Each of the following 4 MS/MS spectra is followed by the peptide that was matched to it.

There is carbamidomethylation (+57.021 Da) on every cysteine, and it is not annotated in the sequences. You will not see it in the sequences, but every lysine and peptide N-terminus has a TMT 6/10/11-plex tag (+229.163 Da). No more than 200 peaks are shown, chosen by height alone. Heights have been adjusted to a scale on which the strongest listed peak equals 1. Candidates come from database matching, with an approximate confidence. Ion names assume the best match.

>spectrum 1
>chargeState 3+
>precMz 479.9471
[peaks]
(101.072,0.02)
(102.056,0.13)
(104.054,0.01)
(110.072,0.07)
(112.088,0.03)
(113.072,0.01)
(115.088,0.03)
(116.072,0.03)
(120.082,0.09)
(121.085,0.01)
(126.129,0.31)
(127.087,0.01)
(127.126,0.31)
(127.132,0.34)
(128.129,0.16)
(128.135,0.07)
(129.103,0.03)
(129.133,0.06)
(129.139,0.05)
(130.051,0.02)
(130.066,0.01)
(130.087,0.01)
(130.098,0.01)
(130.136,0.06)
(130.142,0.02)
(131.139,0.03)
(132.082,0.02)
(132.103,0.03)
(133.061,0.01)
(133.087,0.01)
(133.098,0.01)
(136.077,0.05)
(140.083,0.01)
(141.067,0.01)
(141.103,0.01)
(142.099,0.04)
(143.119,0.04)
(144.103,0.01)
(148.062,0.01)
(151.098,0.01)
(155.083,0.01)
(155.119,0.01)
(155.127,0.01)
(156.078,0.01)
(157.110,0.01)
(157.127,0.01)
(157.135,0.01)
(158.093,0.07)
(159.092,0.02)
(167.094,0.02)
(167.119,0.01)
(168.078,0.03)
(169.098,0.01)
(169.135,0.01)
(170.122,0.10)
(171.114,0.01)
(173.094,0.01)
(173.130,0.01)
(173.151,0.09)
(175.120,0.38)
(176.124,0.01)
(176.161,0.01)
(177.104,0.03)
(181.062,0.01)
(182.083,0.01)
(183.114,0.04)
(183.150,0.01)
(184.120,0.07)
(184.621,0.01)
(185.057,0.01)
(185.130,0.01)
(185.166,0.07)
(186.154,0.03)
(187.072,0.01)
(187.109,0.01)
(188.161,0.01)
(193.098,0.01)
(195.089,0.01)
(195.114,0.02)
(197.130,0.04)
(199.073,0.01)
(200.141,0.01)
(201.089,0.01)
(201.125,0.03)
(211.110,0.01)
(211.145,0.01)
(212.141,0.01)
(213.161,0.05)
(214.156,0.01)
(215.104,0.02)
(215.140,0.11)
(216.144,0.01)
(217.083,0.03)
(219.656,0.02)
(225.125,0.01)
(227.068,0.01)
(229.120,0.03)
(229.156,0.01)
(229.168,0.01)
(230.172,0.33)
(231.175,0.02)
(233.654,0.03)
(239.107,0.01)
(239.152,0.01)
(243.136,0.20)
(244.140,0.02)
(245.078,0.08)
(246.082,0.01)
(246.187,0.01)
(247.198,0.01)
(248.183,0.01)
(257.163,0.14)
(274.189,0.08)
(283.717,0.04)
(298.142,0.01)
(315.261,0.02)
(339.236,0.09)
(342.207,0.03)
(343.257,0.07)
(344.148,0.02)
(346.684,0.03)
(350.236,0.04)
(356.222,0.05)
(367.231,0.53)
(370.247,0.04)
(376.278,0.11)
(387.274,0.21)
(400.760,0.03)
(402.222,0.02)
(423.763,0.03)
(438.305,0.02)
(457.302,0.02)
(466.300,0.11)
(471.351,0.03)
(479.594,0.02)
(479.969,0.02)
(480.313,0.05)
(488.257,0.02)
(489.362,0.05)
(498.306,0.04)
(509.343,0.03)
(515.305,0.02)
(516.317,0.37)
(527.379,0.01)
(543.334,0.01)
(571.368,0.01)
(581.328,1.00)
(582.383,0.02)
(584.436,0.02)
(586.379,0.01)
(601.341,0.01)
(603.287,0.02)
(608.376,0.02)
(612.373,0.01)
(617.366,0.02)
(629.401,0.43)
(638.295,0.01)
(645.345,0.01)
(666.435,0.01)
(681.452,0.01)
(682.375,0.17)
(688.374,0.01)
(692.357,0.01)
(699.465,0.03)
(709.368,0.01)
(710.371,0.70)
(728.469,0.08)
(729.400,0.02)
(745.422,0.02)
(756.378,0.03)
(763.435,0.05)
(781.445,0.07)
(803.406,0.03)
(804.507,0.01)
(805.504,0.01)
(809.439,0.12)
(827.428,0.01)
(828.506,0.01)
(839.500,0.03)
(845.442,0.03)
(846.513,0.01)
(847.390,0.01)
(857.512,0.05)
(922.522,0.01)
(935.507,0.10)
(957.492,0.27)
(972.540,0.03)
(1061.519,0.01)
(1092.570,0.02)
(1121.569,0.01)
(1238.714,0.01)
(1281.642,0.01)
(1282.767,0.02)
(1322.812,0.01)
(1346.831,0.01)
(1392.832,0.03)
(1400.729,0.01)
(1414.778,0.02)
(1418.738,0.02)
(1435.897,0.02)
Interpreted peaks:
102.056 → imm. E
110.072 → imm. H
112.088 → imm. R-NH3
126.129 → reporter
127.126 → reporter
127.132 → reporter
128.129 → reporter
128.135 → reporter
129.133 → reporter
129.139 → reporter
130.136 → reporter
130.142 → reporter
131.139 → reporter
157.110 → y1-H2O
158.093 → y1-NH3
175.120 → y1
176.124 → y1 isotope
184.120 → b1++
184.621 → b1++ isotope
185.166 → int VL-CO
187.109 → int VD-CO
201.125 → int EV-CO
211.110 → int EV-H2O
213.161 → int VL
215.104 → int VD
215.140 → int LE-CO
216.144 → int LE-CO isotope
217.083 → int DE-CO
225.125 → int LE-H2O
227.068 → int DE-H2O
229.120 → int EV
230.172 → tag ion
231.175 → tag ion isotope
233.654 → b2++
243.136 → int LE
244.140 → int LE isotope
245.078 → int DE
246.082 → int DE isotope
257.163 → y2-NH3
274.189 → y2
339.236 → a1
344.148 → int VDE
346.684 → b4-H2O++
356.222 → y6-NH3++
367.231 → b1
370.247 → y3-NH3
387.274 → y3
438.305 → a2
466.300 → b2
498.306 → y4-H2O
516.317 → y4
581.328 → b3
612.373 → y5-NH3
629.401 → y5
682.375 → a4
692.357 → b4-H2O
710.371 → b4
728.469 → y6
781.445 → a5
809.439 → b5
839.500 → y7-H2O
857.512 → y7
922.522 → b6
972.540 → y8
Possible peptides:
* HVDEVLEIVR - firm, 99%
Monoisotopic mass: 1436.8190 Da | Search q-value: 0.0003 | Organism: Cupriavidus necator | Order not shown by the fragments: none

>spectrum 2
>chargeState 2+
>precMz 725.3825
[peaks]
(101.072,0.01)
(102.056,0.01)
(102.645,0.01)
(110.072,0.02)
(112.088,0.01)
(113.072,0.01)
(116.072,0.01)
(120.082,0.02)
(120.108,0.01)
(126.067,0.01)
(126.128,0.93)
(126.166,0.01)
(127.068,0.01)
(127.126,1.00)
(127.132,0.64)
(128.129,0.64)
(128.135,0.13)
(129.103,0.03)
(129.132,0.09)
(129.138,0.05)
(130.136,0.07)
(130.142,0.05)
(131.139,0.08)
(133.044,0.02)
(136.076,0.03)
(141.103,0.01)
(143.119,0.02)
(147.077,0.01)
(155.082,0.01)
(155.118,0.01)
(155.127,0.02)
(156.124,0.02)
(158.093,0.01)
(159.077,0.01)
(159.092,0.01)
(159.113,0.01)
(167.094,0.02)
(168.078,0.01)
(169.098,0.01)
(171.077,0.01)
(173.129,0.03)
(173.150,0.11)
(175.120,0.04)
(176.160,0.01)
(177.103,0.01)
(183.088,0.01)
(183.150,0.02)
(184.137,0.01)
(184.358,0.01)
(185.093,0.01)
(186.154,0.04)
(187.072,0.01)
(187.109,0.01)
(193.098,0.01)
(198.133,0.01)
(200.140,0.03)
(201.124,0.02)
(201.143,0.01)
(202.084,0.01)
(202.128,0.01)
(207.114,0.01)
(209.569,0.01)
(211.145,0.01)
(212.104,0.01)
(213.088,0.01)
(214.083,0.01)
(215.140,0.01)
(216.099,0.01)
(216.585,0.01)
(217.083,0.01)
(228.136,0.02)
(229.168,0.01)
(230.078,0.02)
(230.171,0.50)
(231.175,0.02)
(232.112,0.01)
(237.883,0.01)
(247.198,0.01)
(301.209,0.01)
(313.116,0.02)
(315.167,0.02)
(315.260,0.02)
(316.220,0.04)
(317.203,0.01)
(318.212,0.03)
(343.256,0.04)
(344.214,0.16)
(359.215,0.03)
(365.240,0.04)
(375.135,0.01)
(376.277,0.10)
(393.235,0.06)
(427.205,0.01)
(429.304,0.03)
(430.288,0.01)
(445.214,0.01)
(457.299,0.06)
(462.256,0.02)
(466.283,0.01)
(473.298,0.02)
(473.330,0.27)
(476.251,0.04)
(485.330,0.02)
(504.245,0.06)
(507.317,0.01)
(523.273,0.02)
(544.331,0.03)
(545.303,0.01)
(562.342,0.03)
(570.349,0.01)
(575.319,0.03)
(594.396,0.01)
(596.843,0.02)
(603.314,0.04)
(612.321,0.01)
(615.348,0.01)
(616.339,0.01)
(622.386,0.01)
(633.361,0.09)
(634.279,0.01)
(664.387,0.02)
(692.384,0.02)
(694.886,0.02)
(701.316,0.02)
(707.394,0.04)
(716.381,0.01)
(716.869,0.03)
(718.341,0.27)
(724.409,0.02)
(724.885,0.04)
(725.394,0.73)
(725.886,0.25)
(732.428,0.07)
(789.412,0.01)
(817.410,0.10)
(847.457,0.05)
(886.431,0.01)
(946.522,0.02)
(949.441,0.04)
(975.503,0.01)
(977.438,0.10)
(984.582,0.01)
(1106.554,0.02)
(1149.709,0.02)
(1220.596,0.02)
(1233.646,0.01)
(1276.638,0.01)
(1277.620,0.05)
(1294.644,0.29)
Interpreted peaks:
126.128 → reporter
127.126 → reporter
127.132 → reporter
128.129 → reporter
128.135 → reporter
129.132 → reporter
129.138 → reporter
130.136 → reporter
130.142 → reporter
131.139 → reporter
133.044 → imm. C(cam)
230.171 → tag ion
231.175 → tag ion isotope
316.220 → a1
344.214 → b1
375.135 → int CVD
376.277 → y1
473.330 → y2
476.251 → a2
504.245 → b2
575.319 → a3
603.314 → b3
615.348 → y3-H2O
616.339 → y3-NH3
633.361 → y3
701.316 → b4-NH3
716.381 → precursor-H2O++
716.869 → precursor-NH3++
718.341 → b4
732.428 → y4
789.412 → a5
817.410 → b5
847.457 → y5
946.522 → y6
949.441 → a6
977.438 → b6
1106.554 → y7
Possible peptides:
* NCVDVCPK - firm, 99%
Monoisotopic mass: 1448.7522 Da | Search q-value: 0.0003 | Organism: Cupriavidus necator | Order not shown by the fragments: none

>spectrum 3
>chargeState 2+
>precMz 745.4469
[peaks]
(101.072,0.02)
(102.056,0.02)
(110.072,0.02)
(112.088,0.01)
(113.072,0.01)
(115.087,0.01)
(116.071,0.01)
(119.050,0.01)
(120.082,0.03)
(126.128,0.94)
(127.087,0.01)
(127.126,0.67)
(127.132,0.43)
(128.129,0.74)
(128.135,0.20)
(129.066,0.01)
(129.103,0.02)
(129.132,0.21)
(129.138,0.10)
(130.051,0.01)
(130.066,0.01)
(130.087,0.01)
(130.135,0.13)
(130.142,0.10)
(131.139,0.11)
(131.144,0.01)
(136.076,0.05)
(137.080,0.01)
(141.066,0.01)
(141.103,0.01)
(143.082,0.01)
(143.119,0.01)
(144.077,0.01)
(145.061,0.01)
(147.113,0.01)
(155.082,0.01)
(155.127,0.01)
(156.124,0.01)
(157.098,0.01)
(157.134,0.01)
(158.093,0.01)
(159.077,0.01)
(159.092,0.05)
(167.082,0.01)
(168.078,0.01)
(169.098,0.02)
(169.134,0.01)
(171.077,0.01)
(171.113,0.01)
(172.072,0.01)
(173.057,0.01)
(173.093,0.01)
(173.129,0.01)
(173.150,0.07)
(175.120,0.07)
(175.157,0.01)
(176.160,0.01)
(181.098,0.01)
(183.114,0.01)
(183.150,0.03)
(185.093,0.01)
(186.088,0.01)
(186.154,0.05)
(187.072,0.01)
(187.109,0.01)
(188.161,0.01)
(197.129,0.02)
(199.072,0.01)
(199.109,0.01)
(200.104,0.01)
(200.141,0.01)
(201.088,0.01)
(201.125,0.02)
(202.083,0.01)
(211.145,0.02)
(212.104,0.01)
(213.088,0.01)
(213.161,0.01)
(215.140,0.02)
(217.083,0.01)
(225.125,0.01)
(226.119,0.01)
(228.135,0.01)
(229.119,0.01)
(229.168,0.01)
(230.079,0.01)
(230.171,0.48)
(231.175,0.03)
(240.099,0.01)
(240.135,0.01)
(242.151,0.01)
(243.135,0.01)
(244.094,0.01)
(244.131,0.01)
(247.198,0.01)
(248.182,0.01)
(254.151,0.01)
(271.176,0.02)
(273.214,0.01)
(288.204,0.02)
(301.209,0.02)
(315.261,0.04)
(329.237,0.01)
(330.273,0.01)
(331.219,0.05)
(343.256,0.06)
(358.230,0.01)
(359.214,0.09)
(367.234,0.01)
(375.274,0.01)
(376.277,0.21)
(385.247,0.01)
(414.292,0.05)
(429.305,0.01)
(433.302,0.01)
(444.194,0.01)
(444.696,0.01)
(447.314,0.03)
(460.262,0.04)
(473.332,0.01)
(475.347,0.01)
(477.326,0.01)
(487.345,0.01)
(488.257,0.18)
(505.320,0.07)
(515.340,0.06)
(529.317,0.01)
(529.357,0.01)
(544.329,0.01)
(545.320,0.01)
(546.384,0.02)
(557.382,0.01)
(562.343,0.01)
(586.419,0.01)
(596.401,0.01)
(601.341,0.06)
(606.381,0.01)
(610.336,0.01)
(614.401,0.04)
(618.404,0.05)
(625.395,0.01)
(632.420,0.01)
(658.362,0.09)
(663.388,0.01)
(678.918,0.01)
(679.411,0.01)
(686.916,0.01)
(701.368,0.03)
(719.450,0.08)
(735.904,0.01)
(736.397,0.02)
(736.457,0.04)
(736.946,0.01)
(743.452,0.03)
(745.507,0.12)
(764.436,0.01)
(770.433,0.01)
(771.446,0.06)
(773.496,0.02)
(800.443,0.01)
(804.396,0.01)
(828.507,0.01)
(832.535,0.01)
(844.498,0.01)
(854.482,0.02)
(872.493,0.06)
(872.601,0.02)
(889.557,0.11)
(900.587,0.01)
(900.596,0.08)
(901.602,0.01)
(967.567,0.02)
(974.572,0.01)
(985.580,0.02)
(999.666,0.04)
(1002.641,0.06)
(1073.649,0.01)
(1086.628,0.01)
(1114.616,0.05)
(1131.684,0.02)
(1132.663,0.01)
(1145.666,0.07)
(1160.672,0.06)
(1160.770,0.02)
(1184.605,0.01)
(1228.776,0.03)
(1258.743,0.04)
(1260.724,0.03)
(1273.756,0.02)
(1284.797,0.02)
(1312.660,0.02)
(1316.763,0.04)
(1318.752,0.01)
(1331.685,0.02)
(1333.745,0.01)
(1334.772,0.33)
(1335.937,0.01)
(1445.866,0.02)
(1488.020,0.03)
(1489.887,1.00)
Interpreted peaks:
102.056 → imm. E
126.128 → reporter
127.126 → reporter
127.132 → reporter
128.129 → reporter
128.135 → reporter
129.132 → reporter
129.138 → reporter
130.135 → reporter
130.142 → reporter
131.139 → reporter
131.144 → reporter
230.171 → tag ion
231.175 → tag ion isotope
331.219 → a1
359.214 → b1
376.277 → y1
385.247 → int IGLT
460.262 → a2
488.257 → b2
505.320 → y2
601.341 → b3
618.404 → y3
658.362 → b4
719.450 → y4
743.452 → a5
771.446 → b5
832.535 → y5
844.498 → a6
854.482 → b6-H2O
872.493 → b6
889.557 → y6
967.567 → b7-H2O
985.580 → b7
1002.641 → y7
1086.628 → a8
1114.616 → b8
1131.684 → y8
1489.887 → precursor
Possible peptides:
* EEIGLTLEK - firm, 99%
Monoisotopic mass: 1488.8805 Da | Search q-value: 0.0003 | Organism: Cupriavidus necator | Order not shown by the fragments: none

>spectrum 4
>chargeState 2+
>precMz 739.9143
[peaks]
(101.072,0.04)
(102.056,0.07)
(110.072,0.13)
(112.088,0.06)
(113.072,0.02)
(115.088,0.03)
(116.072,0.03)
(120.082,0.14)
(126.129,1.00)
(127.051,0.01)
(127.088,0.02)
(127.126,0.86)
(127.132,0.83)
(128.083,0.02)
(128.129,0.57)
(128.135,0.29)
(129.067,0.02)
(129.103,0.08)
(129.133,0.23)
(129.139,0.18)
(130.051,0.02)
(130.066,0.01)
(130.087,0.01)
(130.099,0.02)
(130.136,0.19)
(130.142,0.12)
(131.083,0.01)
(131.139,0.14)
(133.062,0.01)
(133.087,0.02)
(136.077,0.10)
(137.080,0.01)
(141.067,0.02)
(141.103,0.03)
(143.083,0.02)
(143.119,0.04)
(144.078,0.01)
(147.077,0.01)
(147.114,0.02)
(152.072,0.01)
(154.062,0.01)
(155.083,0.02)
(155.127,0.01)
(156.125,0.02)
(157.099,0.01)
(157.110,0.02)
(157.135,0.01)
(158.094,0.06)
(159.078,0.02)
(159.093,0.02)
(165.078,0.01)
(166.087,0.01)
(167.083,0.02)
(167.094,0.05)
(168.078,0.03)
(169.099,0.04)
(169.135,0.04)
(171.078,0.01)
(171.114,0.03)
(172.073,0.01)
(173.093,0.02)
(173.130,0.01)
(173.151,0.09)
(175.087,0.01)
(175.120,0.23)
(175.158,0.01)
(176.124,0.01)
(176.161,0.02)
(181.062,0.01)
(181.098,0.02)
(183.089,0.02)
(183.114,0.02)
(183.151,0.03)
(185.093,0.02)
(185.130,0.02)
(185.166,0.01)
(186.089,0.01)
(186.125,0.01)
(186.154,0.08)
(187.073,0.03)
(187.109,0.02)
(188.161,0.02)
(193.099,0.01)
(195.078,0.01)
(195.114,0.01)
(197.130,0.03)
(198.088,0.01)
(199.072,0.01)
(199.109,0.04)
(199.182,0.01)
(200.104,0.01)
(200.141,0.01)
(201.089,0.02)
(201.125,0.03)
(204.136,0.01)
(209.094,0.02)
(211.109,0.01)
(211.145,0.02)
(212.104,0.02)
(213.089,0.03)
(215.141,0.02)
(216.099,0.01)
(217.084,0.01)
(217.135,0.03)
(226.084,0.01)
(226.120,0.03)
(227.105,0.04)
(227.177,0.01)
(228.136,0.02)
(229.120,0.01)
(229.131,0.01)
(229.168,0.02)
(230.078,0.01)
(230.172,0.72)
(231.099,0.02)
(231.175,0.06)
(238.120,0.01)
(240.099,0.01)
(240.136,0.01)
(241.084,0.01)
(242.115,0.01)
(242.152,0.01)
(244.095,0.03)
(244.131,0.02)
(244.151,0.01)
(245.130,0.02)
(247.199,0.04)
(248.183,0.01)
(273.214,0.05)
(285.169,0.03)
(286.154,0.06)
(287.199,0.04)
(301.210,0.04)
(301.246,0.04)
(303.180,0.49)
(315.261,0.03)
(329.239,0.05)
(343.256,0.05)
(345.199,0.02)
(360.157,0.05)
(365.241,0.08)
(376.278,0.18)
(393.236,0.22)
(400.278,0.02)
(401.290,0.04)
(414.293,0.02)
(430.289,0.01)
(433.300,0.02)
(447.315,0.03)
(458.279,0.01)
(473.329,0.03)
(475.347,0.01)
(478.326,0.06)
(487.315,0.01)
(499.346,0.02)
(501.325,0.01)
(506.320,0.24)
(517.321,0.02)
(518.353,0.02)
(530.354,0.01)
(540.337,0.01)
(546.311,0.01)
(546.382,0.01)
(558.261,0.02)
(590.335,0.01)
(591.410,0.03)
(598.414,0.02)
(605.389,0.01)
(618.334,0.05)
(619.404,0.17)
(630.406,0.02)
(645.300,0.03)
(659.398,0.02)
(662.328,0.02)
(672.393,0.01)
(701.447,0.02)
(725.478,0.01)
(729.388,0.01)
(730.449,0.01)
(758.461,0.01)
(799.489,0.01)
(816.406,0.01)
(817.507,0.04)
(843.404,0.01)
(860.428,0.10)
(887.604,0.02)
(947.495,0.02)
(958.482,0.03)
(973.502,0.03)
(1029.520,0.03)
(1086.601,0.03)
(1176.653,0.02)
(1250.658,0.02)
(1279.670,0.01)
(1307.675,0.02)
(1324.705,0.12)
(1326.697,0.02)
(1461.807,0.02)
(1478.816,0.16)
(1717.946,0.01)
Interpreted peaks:
101.072 → imm. Q
112.088 → imm. R-NH3
120.082 → imm. F
126.129 → reporter
127.126 → reporter
127.132 → reporter
128.129 → reporter
128.135 → reporter
129.133 → reporter
129.139 → reporter
130.136 → reporter
130.142 → reporter
131.139 → reporter
136.077 → imm. Y
137.080 → imm. Y isotope
157.110 → y1-H2O
158.094 → y1-NH3
175.120 → y1
176.124 → y1 isotope
230.172 → tag ion
231.175 → tag ion isotope
285.169 → y2-H2O
286.154 → y2-NH3
303.180 → y2
360.157 → int PFD
365.241 → a1
393.236 → b1
478.326 → a2
506.320 → b2
558.261 → int PTPFD
591.410 → a3
619.404 → b3
645.300 → y5-NH3
662.328 → y5
799.489 → b5-H2O
817.507 → b5
843.404 → y7-NH3
860.428 → y7
1086.601 → y9
1176.653 → b8
Possible peptides:
* YIIPTPFDQR - firm, 99%
Monoisotopic mass: 1477.8132 Da | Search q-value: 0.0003 | Organism: Cupriavidus necator | Order not shown by the fragments: P4-T5, P6-D8

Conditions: Source organism: Cupriavidus necator H16. The digest was prepared with trypsin. Instrument for these spectra: Q Exactive. The software merged each recognised isotope cluster into one peak at charge 1.